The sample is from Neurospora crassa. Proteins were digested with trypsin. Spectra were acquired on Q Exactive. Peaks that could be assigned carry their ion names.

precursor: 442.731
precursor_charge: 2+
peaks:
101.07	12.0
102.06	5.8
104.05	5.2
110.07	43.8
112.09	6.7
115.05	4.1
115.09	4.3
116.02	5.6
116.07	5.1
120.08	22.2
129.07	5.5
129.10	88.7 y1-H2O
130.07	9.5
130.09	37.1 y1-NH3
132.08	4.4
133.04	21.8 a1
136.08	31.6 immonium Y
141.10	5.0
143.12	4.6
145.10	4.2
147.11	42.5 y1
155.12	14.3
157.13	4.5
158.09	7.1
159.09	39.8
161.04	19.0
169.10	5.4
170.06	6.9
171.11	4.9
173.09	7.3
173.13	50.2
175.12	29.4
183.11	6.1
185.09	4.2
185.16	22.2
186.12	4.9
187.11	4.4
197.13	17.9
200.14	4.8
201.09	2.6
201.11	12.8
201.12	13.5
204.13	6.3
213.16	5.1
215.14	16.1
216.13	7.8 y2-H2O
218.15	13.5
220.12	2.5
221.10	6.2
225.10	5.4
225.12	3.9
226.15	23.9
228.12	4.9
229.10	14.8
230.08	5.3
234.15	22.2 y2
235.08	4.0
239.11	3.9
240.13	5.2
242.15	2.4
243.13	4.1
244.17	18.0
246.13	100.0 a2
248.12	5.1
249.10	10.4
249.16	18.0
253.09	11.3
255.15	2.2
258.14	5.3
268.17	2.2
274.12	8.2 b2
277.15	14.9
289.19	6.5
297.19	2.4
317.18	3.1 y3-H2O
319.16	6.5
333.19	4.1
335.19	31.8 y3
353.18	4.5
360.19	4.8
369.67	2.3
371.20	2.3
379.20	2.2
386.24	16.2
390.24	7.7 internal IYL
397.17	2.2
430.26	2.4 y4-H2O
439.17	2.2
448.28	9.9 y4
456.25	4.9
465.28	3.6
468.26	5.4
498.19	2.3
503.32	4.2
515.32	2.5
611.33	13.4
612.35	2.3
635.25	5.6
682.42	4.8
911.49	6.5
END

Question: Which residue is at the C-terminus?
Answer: Residue: lysine (K).

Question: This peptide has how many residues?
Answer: It contains 7 residues.

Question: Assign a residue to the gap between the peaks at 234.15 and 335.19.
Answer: The gap amounts to 101.04; the matching residue is threonine (T) at residue mass 101.05.

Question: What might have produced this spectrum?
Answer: C[Carbamidomethyl]IYLTSK (98%)

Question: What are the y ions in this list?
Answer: y1, y2, y3 and y4.